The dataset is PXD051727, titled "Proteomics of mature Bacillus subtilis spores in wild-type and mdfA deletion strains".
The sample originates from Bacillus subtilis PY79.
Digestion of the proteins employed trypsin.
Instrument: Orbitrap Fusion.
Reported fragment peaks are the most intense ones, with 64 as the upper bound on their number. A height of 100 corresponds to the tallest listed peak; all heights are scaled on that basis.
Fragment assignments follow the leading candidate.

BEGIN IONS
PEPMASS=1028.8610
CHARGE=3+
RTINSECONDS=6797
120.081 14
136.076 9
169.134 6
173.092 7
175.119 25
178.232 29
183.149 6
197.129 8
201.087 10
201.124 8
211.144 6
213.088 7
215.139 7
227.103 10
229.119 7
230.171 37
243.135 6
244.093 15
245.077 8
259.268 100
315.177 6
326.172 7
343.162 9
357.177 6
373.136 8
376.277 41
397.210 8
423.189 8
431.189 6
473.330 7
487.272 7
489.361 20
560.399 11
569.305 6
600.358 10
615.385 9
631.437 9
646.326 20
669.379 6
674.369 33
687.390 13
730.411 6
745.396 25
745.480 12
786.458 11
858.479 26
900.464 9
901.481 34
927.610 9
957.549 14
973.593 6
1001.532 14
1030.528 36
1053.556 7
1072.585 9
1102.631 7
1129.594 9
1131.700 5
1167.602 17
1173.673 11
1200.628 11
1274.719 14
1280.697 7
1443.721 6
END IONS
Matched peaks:
230.171 intact tag
1030.528 b8
901.481 b7
175.119 y1
1167.602 y10
687.390 b5
1200.628 b10
786.458 b6
600.358 b4
136.076 Y immonium
1129.594 b9
1280.697 y11
487.272 b3
1053.556 y9
669.379 b5-H2O
Assignment: (tmt)-GAEISVDEVAEM(ox)LNTINYEVVSTLSR
ID confidence: 90%
Elemental formula: C129[13C]4H219N32[15N]O48S | Monoisotopic mass: 3083.5536 Da | Error: +2.5 ppm | Explained intensity: 27% | Bond coverage: 12 of 25 | Protein: Alanine racemase 2 (alr2, P94494) | Order not shown by the fragments: G1-E3, E11-T15, Y18-S25